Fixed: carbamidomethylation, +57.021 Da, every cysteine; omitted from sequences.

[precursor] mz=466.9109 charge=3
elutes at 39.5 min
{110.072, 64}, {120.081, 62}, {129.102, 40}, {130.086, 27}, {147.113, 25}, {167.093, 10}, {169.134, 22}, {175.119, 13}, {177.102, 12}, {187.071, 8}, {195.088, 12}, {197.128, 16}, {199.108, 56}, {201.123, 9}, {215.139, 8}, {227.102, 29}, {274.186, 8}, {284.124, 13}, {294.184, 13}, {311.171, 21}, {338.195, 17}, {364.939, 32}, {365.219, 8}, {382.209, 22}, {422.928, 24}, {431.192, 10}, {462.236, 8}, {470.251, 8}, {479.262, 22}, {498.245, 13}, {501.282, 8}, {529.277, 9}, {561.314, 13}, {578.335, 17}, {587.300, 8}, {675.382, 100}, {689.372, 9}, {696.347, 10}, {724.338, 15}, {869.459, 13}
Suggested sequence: PEGFVGHPVNAFK (prob. 0.99)
Mods: none
Molecular formula: C66H95N17O17
Explained intensity: 80%
Backbone bonds with an ion: 10 of 12
Protein's organism: Homo sapiens
Peak labels: imm. H at 110.072, imm. F at 120.081, y1-H2O at 129.102, y1-NH3 at 130.086, y1 at 147.113, int. GH-CO at 167.093, int. PV-CO at 169.134, int. EG at 187.071, int. GH at 195.088, int. PV at 197.128, a2 at 199.108, b2 at 227.102, b3 at 284.124, y2 at 294.184, int. PVN at 311.171, y6++ at 338.195, y3 at 365.219, int. PVNA at 382.209, b4 at 431.192, y4-NH3 at 462.236, y4 at 479.262, int. PVNAF at 529.277, y5 at 578.335, y6 at 675.382, a7 at 696.347, b7 at 724.338, y8 at 869.459

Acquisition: Species: Homo sapiens. Precursors were fragmented using HCD.